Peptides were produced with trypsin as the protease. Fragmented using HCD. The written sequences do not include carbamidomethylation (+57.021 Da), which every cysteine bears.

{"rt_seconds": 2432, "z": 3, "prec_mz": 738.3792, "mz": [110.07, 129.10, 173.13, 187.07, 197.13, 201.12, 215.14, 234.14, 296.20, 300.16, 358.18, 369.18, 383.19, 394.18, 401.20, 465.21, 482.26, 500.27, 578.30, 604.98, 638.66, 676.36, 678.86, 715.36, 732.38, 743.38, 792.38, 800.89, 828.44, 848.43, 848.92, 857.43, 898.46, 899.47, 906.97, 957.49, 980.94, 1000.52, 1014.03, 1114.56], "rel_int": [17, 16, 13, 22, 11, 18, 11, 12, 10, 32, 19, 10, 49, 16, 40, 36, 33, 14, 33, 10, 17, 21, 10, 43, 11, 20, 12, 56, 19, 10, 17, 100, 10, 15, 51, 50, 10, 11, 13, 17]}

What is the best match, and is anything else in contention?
{"ADLTVLDENKNTALHLACSK": "99%"}

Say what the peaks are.
110.07 Imm-H
129.10 y1-H2O
173.13 internal TV-CO
187.07 b2
197.13 internal LT-H2O
201.12 internal TV
215.14 internal LT
234.14 y2
300.16 b3
358.18 y6++
383.19 b4-H2O
394.18 y3
401.20 b4
465.21 y4
482.26 b5-H2O
500.27 b5
578.30 y5
638.66 y17+++
676.36 y18+++
678.86 y12++
715.36 y6
732.38 prec-H2O+++
743.38 y13++
792.38 y14-NH3++
800.89 y14++
828.44 y7
848.43 y15-H2O++
848.92 y15-NH3++
857.43 b8
906.97 y16++
957.49 y17++
1000.52 y9
1014.03 y18++
1114.56 y10